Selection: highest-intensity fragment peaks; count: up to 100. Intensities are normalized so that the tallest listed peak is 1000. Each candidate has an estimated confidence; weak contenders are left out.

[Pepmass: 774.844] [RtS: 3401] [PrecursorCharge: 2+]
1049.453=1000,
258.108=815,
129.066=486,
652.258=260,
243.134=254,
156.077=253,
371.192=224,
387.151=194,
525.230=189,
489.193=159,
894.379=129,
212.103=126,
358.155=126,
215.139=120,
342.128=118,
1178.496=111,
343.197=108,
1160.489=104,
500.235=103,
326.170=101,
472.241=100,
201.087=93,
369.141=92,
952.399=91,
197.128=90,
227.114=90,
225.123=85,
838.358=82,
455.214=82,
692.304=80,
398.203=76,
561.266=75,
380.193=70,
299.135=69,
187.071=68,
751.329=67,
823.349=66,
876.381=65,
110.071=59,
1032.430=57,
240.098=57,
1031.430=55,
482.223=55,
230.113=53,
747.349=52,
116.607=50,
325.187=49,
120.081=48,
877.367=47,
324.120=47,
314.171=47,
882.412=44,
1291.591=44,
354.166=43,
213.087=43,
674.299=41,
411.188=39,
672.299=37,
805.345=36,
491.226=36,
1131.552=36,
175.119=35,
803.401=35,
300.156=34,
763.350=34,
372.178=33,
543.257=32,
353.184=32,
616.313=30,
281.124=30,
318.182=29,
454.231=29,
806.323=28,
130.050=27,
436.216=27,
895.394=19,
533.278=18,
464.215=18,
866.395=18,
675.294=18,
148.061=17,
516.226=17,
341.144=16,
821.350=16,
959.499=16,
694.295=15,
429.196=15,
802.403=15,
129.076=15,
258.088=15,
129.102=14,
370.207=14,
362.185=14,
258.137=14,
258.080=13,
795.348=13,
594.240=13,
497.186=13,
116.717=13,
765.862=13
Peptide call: GAELEPNSVYMMAH
P(correct): 99%
Other possibilities: none in contention
Modified residues: none
Calculated monoisotopic mass: 1547.6748 Da
Intensity explained: 72%
Bond coverage: 12 of 13
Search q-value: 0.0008
Taxon: Paracoccus denitrificans
Precursor neutral mass: 1547.673 Da
Marked peaks: Imm-H 110.07, b2 129.07, y1 156.08, int AE 201.09, int PN 212.10, int EL-CO 215.14, int EL-H2O 225.12, y2 227.11, a3 230.11, b3-H2O 240.10, int EL 243.13, b3 258.11, int PNS-H2O 281.12, int PNS 299.14, int AEL 314.17, int EPN 341.14, a4 343.20, b4-H2O 353.18, int ELE-H2O 354.17, y3 358.16, b4 371.19, int ELE 372.18, int PNSV 398.20, int LEPN 454.23, int NSVY 464.22, a5 472.24, b5-H2O 482.22, y4 489.19, int YMMA 497.19, b5 500.24, y9-H2O^2 516.23, y9^2 525.23, int PNSVY 561.27, y5 652.26, int PNSVYM 692.30, y6 751.33, y7 838.36, y8 952.40, y9-NH3 1032.43, y9 1049.45, y10-H2O 1160.49, y10 1178.50, y11 1291.59

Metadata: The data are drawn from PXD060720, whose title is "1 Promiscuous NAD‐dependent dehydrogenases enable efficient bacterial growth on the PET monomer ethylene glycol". Taxon: Paracoccus denitrificans SD1. Sample conditions: material: cells. Proteins were cut into peptides with trypsin. How were the spectra acquired? On Orbitrap Exploris 480, using HCD.